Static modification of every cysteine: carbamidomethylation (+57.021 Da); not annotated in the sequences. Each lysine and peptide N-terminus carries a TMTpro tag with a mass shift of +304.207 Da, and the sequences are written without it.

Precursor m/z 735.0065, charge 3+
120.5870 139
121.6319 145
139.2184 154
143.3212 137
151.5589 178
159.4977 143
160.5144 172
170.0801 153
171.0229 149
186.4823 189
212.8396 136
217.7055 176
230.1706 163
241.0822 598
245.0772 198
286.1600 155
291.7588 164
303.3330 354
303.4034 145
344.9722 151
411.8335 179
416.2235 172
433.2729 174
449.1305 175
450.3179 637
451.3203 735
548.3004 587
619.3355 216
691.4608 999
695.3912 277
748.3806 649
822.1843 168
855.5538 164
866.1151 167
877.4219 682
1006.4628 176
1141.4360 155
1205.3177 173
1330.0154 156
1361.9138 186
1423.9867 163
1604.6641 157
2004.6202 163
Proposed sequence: QDAEEEEDEEDEK (0.99)
Calculated monoisotopic mass: 2201.9945 Da
Intensity explained: 31%
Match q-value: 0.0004
Source protein: Nuclear migration protein nudC (Nudc, Q63525)
Protein's organism: Rattus norvegicus
Measured neutral mass: 2201.998 Da
Identified fragments:
433.2729: b1
451.3203: y1
548.3004: b2
619.3355: b3
695.3912: y3
748.3806: b4
877.4219: b5
1006.4628: b6

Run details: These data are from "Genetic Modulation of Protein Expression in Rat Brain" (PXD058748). Organism: Rattus norvegicus. Sample details: material: whole brain. Peptides were produced with trypsin as the protease. Recorded with HCD fragmentation (instrument: Orbitrap Fusion).